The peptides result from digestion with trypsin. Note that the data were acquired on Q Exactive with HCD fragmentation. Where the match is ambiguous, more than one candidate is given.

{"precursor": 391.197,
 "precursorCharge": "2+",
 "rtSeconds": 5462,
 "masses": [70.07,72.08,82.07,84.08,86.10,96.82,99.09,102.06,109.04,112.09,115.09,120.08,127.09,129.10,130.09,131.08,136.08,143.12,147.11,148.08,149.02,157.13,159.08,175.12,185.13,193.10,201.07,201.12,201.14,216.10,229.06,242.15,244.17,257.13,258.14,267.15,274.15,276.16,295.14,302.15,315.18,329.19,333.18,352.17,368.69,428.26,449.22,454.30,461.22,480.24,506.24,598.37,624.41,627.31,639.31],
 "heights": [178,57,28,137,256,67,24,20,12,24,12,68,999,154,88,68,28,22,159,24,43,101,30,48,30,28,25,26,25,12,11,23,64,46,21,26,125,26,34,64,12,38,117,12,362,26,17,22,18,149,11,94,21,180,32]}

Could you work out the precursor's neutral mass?
780.379 Da [(m/z − 1.00728) × 2].

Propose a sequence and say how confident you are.
VAMFGEK [fairly high, 95%]

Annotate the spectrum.
* 72.08 = imm(V)
* 84.08 = imm(K-NH3)
* 102.06 = imm(E)
* 120.08 = imm(F)
* 129.10 = y1-H2O
* 130.09 = y1-NH3
* 143.12 = a2
* 147.11 = y1
* 258.14 = y2-H2O
* 274.15 = a3
* 276.16 = y2
* 302.15 = b3
* 333.18 = y3
* 449.22 = b4
* 480.24 = y4
* 506.24 = b5

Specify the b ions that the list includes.
b3, b4 and b5.

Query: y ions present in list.
y1, y2, y3 and y4.

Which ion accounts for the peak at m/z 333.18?
You are looking at y3 at m/z 333.18, which corresponds to the last 3 residues (GEK), charge 1+.